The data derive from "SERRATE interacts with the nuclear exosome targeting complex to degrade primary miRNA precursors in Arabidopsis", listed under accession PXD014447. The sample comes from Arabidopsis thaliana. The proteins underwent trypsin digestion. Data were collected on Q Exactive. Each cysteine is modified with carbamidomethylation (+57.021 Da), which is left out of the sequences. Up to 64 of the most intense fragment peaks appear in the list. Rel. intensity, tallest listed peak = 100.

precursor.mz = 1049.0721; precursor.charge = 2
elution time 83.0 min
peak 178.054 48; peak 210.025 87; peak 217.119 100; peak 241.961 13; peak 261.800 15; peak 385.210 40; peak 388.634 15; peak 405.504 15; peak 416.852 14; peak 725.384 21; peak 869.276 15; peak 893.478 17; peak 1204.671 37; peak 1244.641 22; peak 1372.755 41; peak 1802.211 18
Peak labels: y2 +PT 217.119; y4 +PA 385.210; y8 725.384; y10 +PA 893.478; b14 1204.671; b16 +PA 1372.755
Match: LAKGPGGDVAPVAAPAPAATPAPT [0.60]